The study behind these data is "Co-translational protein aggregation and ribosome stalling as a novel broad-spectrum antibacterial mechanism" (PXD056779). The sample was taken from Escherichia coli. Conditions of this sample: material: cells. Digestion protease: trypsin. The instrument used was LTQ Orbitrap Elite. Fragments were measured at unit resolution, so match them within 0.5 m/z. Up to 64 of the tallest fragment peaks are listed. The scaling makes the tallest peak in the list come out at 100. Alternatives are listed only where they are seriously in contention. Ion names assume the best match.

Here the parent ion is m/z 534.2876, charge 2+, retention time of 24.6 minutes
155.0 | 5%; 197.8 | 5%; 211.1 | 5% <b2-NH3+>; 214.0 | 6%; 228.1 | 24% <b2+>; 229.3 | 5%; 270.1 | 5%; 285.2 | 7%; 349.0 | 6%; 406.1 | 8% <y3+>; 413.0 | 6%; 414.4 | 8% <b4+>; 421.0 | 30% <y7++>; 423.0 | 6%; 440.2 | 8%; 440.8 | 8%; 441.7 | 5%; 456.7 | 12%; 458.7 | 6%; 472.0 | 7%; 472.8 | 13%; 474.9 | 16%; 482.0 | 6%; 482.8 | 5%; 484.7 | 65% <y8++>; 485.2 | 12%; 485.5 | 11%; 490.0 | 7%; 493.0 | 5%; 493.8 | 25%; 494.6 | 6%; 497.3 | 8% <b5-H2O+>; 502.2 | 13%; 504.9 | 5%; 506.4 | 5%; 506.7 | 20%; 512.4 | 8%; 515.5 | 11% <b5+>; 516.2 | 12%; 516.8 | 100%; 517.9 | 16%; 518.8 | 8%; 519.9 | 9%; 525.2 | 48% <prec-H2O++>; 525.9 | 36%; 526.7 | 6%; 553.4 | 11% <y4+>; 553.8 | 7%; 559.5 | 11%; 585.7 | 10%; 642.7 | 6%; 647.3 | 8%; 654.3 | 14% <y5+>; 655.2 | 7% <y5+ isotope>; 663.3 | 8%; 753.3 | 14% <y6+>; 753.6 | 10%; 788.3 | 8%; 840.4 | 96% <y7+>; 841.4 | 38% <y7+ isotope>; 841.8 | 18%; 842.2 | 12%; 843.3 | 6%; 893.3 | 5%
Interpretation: VKSVTFC[Carbamidomethyl]AR
Estimated confidence: 0.99
Mods: carbamidomethylation on C7
Molecular formula: C46H78N14O13S
Calculated monoisotopic mass: 1066.5593 Da
Error: +1.2 ppm
Backbone bonds with an ion: 6 of 8
Source protein: Phosphate acetyltransferase (pta, P0A9M8)
Measured neutral mass: 1066.561 Da
Residues whose order the peaks leave open: C7-R9